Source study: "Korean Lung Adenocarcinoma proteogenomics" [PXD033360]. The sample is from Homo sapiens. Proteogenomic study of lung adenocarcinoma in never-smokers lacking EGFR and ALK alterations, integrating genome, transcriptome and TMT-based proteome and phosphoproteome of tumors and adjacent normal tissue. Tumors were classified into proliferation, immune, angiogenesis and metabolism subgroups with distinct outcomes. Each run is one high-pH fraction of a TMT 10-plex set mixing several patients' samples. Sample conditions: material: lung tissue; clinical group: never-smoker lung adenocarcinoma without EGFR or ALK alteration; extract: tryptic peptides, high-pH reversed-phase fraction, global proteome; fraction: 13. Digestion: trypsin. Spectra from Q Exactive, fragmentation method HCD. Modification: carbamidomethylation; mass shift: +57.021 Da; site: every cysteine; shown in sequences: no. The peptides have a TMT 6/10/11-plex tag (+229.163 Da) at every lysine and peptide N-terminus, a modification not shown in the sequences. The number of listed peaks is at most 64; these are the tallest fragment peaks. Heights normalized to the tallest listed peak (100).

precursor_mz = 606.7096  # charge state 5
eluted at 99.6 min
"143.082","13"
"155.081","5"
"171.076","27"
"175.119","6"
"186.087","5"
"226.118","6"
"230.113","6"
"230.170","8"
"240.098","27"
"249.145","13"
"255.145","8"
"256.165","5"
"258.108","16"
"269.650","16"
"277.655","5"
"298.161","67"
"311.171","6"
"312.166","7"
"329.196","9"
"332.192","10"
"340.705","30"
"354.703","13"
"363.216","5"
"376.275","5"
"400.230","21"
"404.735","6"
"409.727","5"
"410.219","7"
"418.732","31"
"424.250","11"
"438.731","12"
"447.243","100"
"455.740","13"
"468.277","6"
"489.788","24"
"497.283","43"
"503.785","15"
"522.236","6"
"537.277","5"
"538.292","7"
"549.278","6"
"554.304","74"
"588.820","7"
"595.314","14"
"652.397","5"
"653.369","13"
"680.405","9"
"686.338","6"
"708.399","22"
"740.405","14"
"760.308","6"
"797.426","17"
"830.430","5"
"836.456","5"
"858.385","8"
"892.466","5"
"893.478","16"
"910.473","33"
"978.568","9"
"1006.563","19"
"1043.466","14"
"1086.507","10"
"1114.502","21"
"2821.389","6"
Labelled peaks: 175.119 -> y1 +R | 329.196 -> y3 +GP | 400.230 -> y4 +A | 497.283 -> y5 +P | 249.145 -> y5++ | 554.304 -> y6 +G | 277.655 -> y6++ | 653.369 -> y7 +V | 740.405 -> y8 +S | 797.426 -> y9 +G | 910.473 -> y10 +P[Oxidation] | 455.740 -> y10++ | 424.250 -> b2 +GH | 538.292 -> b3 +N | 269.650 -> b3++ | 595.314 -> b4 +G | 298.161 -> b4++ | 708.399 -> b5 +L | 354.703 -> b5++ | 836.456 -> b6 +Q | 418.732 -> b6++ | 893.478 -> b7 +G | 447.243 -> b7++ | 1006.563 -> b8 +L | 503.785 -> b8++ | 588.820 -> b10++ +P[Oxidation]G | 255.145 -> y2-NH3 | 312.166 -> y3-NH3 | 537.277 -> y6-NH3 | 892.466 -> y10-H2O | 409.727 -> b6-H2O++ | 410.219 -> b6-NH3++ | 438.731 -> b7-NH3++ | 680.405 -> a5 | 978.568 -> a8 | 143.082 -> internal-P[Oxidation]G-CO | 155.081 -> internal-GP | 171.076 -> internal-P[Oxidation]G | 186.087 -> internal-QG | 226.118 -> internal-GPA | 240.098 -> internal-P[Oxidation]GS-H2O | 258.108 -> internal-P[Oxidation]GS | 549.278 -> internal-P[Oxidation]GIAGH | 230.170 -> intact tag
Putative IDs: {"GHNGLQGLP[Oxidation]GIAGHHGDQGAP[Oxidation]GSVGPAGPR": 0.70}
Precursor neutral mass: 3028.512 Da